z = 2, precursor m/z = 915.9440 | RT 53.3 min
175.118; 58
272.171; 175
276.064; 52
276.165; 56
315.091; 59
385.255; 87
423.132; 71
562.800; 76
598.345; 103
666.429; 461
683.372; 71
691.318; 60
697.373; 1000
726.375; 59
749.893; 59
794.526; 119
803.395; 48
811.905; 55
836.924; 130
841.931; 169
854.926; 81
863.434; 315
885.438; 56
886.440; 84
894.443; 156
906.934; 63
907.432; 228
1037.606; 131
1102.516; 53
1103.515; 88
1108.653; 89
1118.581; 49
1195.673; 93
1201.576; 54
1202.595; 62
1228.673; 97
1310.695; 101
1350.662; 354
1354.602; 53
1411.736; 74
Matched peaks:
  175.118 y1
  272.171 y2
  315.091 b3-H2O
  385.255 y3
  598.345 y11^2+
  666.429 y6
  697.373 y13-H2O^2+
  749.893 y14^2+
  794.526 y7
  836.924 y16^2+
  906.934 prec-H2O^2+
  907.432 prec-NH3^2+
  1037.606 y9
  1108.653 y10
  1195.673 y11
  1310.695 y12
  1411.736 y13
Rank 1: (carb)-DSSSTDSANEKPALIPR (confident, 99%)
Explained intensity: 58%; Protein's organism: Homo sapiens

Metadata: The sample was taken from Homo sapiens. Protease used: trypsin. Which fragmentation method? HCD.